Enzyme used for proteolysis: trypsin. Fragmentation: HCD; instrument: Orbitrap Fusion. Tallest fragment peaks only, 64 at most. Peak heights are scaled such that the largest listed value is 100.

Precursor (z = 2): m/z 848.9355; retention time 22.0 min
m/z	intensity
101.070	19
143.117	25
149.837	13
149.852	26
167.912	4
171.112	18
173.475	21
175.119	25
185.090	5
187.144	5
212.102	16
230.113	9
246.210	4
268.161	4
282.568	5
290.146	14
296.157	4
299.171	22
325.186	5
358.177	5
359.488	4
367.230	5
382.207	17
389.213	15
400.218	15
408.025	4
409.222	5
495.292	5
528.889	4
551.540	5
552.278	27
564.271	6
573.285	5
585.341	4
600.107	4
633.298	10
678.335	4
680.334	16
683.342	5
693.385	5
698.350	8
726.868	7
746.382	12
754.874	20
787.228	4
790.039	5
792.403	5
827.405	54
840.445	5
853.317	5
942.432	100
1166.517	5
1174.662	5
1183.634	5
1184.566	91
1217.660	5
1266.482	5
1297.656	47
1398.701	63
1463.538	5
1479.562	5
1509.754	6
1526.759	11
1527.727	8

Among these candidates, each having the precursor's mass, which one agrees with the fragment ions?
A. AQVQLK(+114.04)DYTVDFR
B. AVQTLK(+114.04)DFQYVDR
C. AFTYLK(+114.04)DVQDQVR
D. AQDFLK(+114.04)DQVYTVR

B
Count of matched b and y ions: 3 for A, 14 for B, 1 for C and 2 for D.

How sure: 0.99
Identified fragments: y7 at 942.432, y8 at 1184.566, y10 at 1398.701, y6 at 827.405, y9 at 1297.656, y4 at 552.278, y1 at 175.119, a2 at 143.117, b3 at 299.171, y11-H2O++ at 754.874, immonium Q at 101.070, b2 at 171.112, b4-H2O at 382.207, internal QT-H2O at 212.102, y5 at 680.334, b4 at 400.218, y3 at 389.213, y2 at 290.146, y11 at 1526.759, internal K(+114.04)DFQ at 633.298, internal QT at 230.113, b5-H2O at 495.292